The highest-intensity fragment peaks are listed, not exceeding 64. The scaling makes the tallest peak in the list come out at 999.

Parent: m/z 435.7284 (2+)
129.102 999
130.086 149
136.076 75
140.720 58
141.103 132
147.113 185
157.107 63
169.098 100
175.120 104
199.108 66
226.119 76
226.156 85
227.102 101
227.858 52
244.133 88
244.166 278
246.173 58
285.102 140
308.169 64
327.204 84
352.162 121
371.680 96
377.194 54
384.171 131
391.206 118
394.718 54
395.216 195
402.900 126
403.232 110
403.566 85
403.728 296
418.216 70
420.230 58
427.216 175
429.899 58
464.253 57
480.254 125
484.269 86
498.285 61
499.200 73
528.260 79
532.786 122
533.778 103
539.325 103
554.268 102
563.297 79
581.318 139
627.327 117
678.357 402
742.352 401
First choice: KDVHM(ox)PK, almost certain
Formula: C37H63N11O11S; Share of listed intensity explained: 63%; Backbone bonds with an ion: 6 of 6; Order not fixed by the main ion series: none
Peak identities:
m/z 129.10: y1-H2O
m/z 678.36: y6-CH4SO
m/z 742.35: y6
m/z 403.73: precursor-CH4SO++
m/z 244.17: y2
m/z 147.11: y1
m/z 427.22: precursor-NH3++
m/z 130.09: y1-NH3
m/z 384.17: VHM(ox) internal
m/z 480.25: b4
m/z 352.16: DVH internal
m/z 391.21: y3
m/z 627.33: y5
m/z 227.10: b2-NH3
m/z 371.68: y6++
m/z 244.13: b2
m/z 226.16: y2-H2O
m/z 327.20: y3-CH4SO
m/z 528.26: y4
m/z 563.30: b5-CH4SO
m/z 226.12: b2-H2O
m/z 499.20: DVHM(ox) internal

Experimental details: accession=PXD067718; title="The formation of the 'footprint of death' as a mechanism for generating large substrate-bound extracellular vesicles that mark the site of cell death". Organism of origin: Homo sapiens. Sample details: strain: A431; treatment: BH3-mimetic cocktail (ABT-737 plus S63845); dose: 2.5 µM ABT-737, 0.5 µM S63845. The proteins were cleaved with trypsin. Tandem mass spectra were obtained on Orbitrap Eclipse by means of HCD fragmentation.